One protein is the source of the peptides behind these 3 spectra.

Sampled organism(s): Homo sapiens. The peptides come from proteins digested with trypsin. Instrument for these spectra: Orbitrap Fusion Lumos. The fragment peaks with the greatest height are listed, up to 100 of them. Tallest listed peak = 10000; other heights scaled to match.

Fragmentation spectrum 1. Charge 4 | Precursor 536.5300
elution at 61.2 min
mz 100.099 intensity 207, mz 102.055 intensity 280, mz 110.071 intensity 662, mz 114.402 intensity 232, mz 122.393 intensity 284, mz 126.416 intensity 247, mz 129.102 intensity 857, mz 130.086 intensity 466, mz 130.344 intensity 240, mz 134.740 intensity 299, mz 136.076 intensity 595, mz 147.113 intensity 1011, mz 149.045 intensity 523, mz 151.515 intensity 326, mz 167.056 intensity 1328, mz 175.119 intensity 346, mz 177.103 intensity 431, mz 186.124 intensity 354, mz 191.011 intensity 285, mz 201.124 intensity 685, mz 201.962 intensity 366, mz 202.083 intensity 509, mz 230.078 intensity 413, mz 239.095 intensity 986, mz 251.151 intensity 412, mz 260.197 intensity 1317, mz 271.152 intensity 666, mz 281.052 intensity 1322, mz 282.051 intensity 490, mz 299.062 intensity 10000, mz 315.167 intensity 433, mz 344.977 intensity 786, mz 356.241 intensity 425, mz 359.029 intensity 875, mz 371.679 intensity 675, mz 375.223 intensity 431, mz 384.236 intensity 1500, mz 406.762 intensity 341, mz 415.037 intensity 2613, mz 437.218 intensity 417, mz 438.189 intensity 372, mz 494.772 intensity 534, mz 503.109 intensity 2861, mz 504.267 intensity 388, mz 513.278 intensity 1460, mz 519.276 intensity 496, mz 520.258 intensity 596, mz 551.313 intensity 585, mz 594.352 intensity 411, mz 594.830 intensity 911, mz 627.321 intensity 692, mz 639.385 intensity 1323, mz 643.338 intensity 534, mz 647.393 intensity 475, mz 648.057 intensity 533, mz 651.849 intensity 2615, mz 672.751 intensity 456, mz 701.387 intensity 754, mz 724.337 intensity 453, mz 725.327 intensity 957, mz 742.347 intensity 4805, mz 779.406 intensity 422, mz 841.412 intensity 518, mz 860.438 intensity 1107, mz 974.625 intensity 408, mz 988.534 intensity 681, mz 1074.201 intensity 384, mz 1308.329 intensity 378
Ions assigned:
ion	m/z
y1 +K	147.113
y2 +L	260.197
y3 +D	375.223
y4 +E	504.267
y7 +DQL	860.438
y8 +K	988.534
y8++	494.772
y9++ +L	551.313
y10++ +S	594.830
y11++ +N	651.849
y12++ +V	701.387
b2 +RN	271.152
b3 +L	384.236
b4 +E	513.278
b5 +N	627.321
b6 +D	742.347
b6++	371.679
b7 +V	841.412
y1-H2O	129.102
y1-NH3	130.086
y11-NH3++	643.338
b6-H2O	724.337
b6-NH3	725.327
a3	356.241
int(NSL)	315.167
imm(E)	102.055
Rank 1: RNLENDVNSLKDQLEDLK [0.99]

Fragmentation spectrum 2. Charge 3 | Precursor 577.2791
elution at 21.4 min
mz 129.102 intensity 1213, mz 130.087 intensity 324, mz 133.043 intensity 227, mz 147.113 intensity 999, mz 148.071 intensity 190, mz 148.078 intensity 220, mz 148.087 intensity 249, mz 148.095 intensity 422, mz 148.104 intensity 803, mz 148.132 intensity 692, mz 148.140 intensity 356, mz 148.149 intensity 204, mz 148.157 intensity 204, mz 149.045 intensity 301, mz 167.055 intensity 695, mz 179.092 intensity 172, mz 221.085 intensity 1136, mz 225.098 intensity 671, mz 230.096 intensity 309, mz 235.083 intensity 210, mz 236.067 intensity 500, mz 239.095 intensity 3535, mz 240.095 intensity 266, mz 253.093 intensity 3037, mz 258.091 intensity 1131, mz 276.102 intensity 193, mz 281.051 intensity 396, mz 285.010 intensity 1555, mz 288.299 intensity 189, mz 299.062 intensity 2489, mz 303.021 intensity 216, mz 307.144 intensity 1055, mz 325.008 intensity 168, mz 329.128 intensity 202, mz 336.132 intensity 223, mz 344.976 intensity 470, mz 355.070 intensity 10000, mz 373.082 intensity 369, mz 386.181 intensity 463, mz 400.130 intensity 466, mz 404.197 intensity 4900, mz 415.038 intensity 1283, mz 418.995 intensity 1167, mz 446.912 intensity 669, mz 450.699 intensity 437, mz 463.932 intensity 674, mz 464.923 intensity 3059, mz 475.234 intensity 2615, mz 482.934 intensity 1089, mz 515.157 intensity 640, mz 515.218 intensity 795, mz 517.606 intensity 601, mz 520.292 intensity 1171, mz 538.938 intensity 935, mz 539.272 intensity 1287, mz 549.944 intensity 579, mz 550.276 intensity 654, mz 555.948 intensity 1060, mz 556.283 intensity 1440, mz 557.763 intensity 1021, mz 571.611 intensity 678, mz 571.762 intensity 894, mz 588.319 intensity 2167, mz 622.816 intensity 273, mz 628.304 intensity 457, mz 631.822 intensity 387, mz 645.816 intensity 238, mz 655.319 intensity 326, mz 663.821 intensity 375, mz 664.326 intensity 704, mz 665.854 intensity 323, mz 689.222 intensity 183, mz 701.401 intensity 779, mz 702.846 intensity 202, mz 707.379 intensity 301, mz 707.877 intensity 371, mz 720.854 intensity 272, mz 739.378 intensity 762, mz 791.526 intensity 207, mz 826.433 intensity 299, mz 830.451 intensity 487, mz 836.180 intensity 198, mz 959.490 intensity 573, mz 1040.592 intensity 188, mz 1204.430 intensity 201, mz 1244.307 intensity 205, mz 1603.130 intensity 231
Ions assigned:
ion	m/z
y1 +K	147.113
y2 +C[Carbamidomethyl]	307.144
y3 +P	404.197
y4 +A	475.234
y5 +I	588.319
y6 +I	701.401
y7 +E	830.451
y8 +E	959.490
y11++ +DKK	665.854
y12++ +M[Oxidation]	739.378
y13+++ +H	538.938
b2 +DH	253.093
b3 +M[Oxidation]	400.130
b4 +D	515.157
b6++ +KK	386.181
b7++ +E	450.699
b8++ +E	515.218
b9++ +I	571.762
b10++ +I	628.304
b11++ +A	663.821
y1-H2O	129.102
y1-NH3	130.087
y12-CH4SO++	707.379
b2-H2O	235.083
b3-CH4SO	336.132
a2	225.098
prec-CH4SO+++	555.948
prec-NH3+++	571.611
int(APC[Carbamidomethyl])	329.128
imm(C(cam))	133.043
y13+++ isotope	539.272
prec-CH4SO+++ isotope	556.283
y12-CH4SO++ isotope	707.877
Rank 1: DHM[Oxidation]DKKEEIIAPC[Carbamidomethyl]K [0.99]

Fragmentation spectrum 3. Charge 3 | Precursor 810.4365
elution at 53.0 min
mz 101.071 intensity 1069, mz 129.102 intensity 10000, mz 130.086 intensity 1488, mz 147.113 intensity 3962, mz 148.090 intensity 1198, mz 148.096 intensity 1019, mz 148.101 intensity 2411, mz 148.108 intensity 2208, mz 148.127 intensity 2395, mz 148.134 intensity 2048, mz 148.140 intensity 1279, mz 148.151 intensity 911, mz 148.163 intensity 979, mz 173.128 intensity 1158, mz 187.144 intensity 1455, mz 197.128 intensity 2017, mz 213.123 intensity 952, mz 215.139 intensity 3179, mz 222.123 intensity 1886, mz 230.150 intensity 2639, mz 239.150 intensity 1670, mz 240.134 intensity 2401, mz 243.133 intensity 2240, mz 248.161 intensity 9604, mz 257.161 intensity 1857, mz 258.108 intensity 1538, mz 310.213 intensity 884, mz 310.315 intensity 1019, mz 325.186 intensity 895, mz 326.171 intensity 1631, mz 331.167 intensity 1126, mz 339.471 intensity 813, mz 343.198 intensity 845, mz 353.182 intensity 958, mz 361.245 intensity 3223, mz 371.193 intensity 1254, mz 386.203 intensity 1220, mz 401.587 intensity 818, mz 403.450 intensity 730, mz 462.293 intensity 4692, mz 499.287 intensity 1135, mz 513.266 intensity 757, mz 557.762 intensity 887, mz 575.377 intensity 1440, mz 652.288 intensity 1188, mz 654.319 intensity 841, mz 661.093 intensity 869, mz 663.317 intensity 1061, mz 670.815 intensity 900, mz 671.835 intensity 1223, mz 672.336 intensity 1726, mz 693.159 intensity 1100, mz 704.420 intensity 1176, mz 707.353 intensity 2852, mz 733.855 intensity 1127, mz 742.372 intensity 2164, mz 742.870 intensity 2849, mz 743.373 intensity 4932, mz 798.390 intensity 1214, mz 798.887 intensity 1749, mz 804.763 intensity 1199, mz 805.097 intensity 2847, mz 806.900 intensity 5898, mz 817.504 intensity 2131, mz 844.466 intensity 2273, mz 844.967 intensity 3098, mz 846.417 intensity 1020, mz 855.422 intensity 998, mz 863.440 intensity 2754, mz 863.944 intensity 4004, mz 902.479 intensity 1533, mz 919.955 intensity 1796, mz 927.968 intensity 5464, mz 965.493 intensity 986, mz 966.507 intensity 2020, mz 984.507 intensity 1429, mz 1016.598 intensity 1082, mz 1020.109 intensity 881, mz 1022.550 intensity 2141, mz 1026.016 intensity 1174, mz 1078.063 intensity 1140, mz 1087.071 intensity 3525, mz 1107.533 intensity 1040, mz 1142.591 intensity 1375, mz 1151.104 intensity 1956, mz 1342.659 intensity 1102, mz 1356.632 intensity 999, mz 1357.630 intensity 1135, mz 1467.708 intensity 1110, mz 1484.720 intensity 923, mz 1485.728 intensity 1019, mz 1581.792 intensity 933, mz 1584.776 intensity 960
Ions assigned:
ion	m/z
y1 +K	147.113
y2 +T	248.161
y3 +L	361.245
y4 +T	462.293
y5 +I	575.377
y6 +E	704.420
y7 +L	817.504
y9 +AQ	1016.598
y15++	844.466
y18++ +LQD	1022.550
y19++ +E	1087.071
y20++ +Q	1151.104
b2 +KQ	257.161
b3 +E	386.203
b4 +L	499.287
b6 +QD	742.372
b11	1342.659
b11++	671.835
b12++ +A	707.353
b13++ +A	742.870
b14++ +Q	806.900
b15++ +L	863.440
b16++ +E	927.968
b17++ +I	984.507
y1-H2O	129.102
y1-NH3	130.086
y2-H2O	230.150
y19-H2O++	1078.063
y20-NH3++	1142.591
b2-H2O	239.150
b2-NH3	240.134
b11-NH3++	663.317
b13-NH3	1467.708
b14-NH3++	798.390
b18-H2O++	1026.016
prec-NH3+++	804.763
int(IT-CO)	187.144
int(IT-H2O)	197.128
int(IT)	215.139
int(EL)	243.133
int(QE)	258.108
int(SLAA)	343.198
int(QEL-H2O)	353.182
int(QEL)	371.193
imm(Q)	101.071
b11++ isotope	672.336
b13++ isotope	743.373
b14-NH3++ isotope	798.887
prec-NH3+++ isotope	805.097
y15++ isotope	844.967
b15++ isotope	863.944
Rank 1: KQELQDERDSLAAQLEITLTK [0.99]

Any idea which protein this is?
Rho-associated protein kinase 2 (ROCK2, O75116).

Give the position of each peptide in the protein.
RNLENDVNSLKDQLEDLK (527-544), KQELQDERDSLAAQLEITLTK (901-921), DHMDKKEEIIAPCK (1303-1316).

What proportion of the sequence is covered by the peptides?
53/1388 residues (4%).